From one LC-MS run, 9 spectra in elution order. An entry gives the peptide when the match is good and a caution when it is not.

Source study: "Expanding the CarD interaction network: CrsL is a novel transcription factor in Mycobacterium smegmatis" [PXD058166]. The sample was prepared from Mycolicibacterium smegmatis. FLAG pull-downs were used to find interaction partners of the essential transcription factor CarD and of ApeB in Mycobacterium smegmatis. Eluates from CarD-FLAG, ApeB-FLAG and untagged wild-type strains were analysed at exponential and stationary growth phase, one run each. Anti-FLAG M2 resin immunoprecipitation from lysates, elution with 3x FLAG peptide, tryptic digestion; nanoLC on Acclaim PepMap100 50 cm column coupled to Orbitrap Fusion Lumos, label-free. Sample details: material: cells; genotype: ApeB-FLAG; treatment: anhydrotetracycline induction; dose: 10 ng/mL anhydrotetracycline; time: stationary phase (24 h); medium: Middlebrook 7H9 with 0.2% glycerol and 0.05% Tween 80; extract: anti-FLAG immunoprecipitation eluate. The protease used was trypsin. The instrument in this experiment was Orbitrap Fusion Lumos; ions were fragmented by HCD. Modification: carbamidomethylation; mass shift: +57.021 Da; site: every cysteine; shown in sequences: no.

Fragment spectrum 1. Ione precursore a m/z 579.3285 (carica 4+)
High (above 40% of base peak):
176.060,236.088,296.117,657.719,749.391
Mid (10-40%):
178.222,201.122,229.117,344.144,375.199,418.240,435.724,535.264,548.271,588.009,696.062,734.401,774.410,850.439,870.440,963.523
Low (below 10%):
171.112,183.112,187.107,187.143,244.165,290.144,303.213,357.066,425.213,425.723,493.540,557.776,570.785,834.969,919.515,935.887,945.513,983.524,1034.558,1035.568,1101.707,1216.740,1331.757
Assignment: IDDPILRVPQLAIHLSDDRK, probability 90%
Mods: none | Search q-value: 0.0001 | From protein: Probable M18 family aminopeptidase 2 (apeB, I7FLC6) | Protein positions: 140-159
Interpreted peaks:
201.12  a2
229.12  b2
303.21  y2
344.14  b3
418.24  y3
435.72  y7 2+
493.54  y17 4+
657.72  y17 3+
696.06  y18 3+
734.40  y19 3+
870.44  y7
983.52  y8
1331.76  b12
Likely co-fragmented peptide: VAQAGYLAITPNLYSR (3+), giving b2 171.11, y3 425.21, y6 749.39, b8 774.41, y7 850.44, y8 963.52, y9 1034.56

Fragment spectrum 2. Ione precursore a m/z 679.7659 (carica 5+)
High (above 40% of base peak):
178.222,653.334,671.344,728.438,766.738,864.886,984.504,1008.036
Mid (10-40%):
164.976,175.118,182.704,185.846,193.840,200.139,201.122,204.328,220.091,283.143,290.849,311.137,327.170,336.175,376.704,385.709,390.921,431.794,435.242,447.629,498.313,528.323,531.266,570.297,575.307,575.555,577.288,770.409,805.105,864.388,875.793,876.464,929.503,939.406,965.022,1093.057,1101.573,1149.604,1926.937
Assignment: RIDANTVVDLPWSAIDRFQQQNVTVAGRPK, probability 90%
Mods: none | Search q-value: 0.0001
Interpreted peaks:
201.12  internal TV
327.17  b6-H2O 2+
336.18  b6 2+
376.70  b7-H2O 2+
385.71  b7 2+
435.24  b8 2+
528.32  y5
570.30  b5
653.33  b6-H2O
671.34  b6
728.44  y7
766.74  y20 3+
770.41  b7
875.79  y23 3+
984.50  b9
1008.04  y18 2+
1149.60  y20 2+

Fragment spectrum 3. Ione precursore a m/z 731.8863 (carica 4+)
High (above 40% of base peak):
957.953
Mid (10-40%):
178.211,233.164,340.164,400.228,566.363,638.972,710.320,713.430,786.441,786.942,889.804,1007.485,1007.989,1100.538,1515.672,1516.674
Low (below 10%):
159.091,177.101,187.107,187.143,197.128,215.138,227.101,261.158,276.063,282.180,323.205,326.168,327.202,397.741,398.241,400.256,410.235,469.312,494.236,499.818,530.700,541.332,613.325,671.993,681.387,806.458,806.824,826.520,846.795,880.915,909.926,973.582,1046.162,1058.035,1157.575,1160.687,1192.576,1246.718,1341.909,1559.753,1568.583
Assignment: LTAAALALSVVPGSLGSHSFWKESDPQR, probability 90%
Mods: none | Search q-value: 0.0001 | From protein: DoxX (MSMEI_3172, I7FDP6) | Protein positions: 72-99
Interpreted peaks:
159.09  immonium W
187.11  internal SV
187.14  a2
197.13  b2-H2O
215.14  b2
327.20  internal AAAL
400.23  y3
410.24  b5-H2O
541.33  b6
638.97  y17 3+
671.99  y18 3+
880.92  y15 2+
957.95  y17 2+
1007.49  y18 2+
1007.99  y18 2+ isotope
1100.54  y20 2+
1192.58  y9
Likely co-fragmented peptide: DCGCKPCICTVPEVSSVFIFPPKPK (4+), giving b2 276.06, y4 469.31, y5 566.36, y6 713.43, y8 973.58, y11 1246.72

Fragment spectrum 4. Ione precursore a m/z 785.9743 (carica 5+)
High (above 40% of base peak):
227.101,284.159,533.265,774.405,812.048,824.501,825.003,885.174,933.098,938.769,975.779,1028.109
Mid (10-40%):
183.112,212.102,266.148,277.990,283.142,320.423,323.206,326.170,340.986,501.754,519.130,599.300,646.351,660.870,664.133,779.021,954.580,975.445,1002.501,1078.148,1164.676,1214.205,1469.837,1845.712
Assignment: EGYKYGDATLVDHLAYDGLHDVFTDQPMGALTEQR, probability 60%
Interpreted peaks:
501.75  y9 2+
533.27  y4
646.35  y5
774.41  y7
975.45  b26 3+
975.78  b26 3+ isotope
1002.50  y9

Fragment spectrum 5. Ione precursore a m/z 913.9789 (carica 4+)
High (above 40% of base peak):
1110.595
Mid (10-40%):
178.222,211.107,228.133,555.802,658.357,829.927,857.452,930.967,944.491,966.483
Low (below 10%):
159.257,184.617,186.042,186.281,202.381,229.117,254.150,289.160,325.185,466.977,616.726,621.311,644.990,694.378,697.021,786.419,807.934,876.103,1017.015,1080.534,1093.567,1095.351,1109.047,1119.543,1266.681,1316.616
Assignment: VQPDLTLPGHPNVFVVGDMAAVEGVPGVAQGAIQGGR, probability 90%
Mods: none | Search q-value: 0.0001 | From protein: NADH:ubiquinone reductase (non-electrogenic) (ndh, A0QYD6) | Protein positions: 302-338
Interpreted peaks:
211.11  b2-NH3
228.13  b2
229.12  internal DL
254.15  internal GVP
289.16  y3
325.19  b3
555.80  y12 2+
658.36  y7
786.42  y8
807.93  b15 2+
857.45  y9
1093.57  y12-NH3
1110.60  y12
1266.68  y14

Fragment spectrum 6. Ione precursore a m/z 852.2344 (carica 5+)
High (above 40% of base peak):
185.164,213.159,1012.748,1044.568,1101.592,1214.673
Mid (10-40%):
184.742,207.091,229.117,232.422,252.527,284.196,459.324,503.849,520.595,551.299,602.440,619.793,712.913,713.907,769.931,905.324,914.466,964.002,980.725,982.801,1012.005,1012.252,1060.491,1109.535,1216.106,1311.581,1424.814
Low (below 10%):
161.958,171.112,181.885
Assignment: IVAVDATHDGMQALADGKFNYIVECNPLLGPELMDLAKK, probability 90%
Mods: only the fixed ones | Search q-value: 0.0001
Interpreted peaks:
171.11  internal VA
185.16  a2
213.16  b2
229.12  internal VE
284.20  b3
459.32  y4
551.30  y10 2+
619.79  b12 2+
712.91  y13 2+
769.93  y14 2+
914.47  y16 2+
964.00  y17 2+
1044.57  y9
1101.59  y10
1109.54  b21 2+
1214.67  y11
1424.81  y13

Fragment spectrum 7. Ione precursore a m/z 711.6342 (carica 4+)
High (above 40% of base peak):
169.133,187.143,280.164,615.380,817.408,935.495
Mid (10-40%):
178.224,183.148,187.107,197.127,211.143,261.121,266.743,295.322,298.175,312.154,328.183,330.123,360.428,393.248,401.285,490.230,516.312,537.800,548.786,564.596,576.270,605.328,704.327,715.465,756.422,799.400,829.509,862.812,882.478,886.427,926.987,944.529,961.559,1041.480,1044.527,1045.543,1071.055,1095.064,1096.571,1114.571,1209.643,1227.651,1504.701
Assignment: TLTAAVAQFAPSEDKAANLDTIVDLLR, probability 90%
Mods: none | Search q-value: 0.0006 | From protein: Nitrilase/cyanide hydratase and apolipoprotein N-acyltransferase (MSMEG_3347, A0QXL6) | Protein positions: 2-28
Interpreted peaks:
187.14  a2
197.13  b2-H2O
298.18  b3-H2O
328.18  internal IVD
401.29  y3
516.31  y4
615.38  y5
756.42  b8
829.51  y7
926.99  y17-NH3 2+
935.50  y17 2+
944.53  y8

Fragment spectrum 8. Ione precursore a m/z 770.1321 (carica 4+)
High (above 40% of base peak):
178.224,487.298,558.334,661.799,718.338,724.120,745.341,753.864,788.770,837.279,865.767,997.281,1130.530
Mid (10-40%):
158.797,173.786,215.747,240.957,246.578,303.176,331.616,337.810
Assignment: ANPWLADHMSQALAVLTQDAGDDVAALAGR, probability 60%
Interpreted peaks:
303.18  y3
487.30  y5
558.33  y6
661.80  b12 2+
718.34  b13 2+
745.34  b14-NH3 2+
753.86  b14 2+
1130.53  y12

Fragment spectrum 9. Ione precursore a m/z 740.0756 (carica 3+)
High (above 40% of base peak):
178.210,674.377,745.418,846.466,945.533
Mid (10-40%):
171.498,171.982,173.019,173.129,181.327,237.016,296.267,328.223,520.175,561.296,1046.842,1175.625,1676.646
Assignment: LLTPAPFFDATVVTAIESGLR, probability 90%
Mods: none | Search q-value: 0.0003 | From protein: Probable cytosol aminopeptidase (pepA, A0R069) | Protein positions: 52-72
Interpreted peaks:
328.22  b3
561.30  y5
674.38  y6
745.42  y7
846.47  y8
945.53  y9